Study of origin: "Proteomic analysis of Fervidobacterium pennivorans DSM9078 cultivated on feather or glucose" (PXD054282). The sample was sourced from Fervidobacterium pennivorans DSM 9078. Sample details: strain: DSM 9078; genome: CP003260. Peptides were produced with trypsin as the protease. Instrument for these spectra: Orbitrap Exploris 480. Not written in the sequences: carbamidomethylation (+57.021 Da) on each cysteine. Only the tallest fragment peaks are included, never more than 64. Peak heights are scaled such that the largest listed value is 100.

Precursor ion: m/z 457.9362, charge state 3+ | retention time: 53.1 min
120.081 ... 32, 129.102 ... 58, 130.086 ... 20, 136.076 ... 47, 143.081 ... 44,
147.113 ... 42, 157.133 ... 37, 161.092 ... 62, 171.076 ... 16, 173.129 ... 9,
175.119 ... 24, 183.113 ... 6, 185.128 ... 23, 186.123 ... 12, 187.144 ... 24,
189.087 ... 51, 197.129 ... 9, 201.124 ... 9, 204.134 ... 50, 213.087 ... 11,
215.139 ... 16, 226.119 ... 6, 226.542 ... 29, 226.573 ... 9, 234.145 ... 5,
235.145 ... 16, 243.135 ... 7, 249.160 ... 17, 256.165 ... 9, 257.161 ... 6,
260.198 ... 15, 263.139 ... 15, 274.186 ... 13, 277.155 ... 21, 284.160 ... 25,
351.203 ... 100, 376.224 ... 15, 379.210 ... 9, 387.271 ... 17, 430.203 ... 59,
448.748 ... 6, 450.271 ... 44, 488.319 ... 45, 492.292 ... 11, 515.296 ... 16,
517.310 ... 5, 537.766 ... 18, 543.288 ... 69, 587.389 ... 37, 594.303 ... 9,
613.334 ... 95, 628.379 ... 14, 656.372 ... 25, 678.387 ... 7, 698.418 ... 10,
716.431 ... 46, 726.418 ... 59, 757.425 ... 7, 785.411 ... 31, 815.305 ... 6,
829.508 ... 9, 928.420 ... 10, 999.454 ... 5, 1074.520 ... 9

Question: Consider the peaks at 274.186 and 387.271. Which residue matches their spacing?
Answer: The separation is 113.085, consistent with leucine or isoleucine (L/I) at residue mass 113.084.

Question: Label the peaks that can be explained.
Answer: 175.119 y1 | 274.186 y2 | 387.271 y3 | 488.319 y4 | 587.389 y5 | 716.431 y6 | 829.508 y7 | 430.203 b4 | 543.288 b5 | 656.372 b6 | 785.411 b7 | 257.161 y2-NH3 | 698.418 y6-H2O | 263.139 b5-H2O^2+ | 515.296 a5 | 628.379 a6

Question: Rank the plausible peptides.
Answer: RGSEIIEVTIVR
Certainty: confident
Probably mixed in: STIYVFGK, charge 2, m/z 457.75; its peaks: 147.113 y1 | 189.087 b2 | 204.134 y2 | 351.203 y3 | 450.271 y4 | 613.334 y5 | 726.418 y6